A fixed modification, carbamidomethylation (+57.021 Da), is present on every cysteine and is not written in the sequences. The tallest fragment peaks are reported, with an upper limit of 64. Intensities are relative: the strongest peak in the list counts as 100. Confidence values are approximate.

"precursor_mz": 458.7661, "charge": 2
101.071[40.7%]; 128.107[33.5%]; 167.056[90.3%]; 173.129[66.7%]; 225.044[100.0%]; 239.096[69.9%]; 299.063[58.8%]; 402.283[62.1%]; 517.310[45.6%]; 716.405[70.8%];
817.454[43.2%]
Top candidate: VTAQDVRK
ID confidence: confident, 99%
Mods: none | Molecular formula: C38H69N13O13 | Explained intensity: 48% | Cleavages seen: 4 of 7 | Source protein: Moesin (MSN, A0A3Q2HM18) | Residues: 69-76 | Measured neutral mass: 915.518 Da
Ion assignments: imm Q (101.071) | a2 (173.129) | y3 (402.283) | y4 (517.310) | y6 (716.405) | y7 (817.454)

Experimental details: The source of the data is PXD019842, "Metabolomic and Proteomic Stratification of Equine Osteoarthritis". Sampled organism(s): Equus caballus. Sample details: material: synovial fluid; extract: ProteoMiner depleted. Enzymatic digestion was performed using trypsin. Recorded on Q Exactive.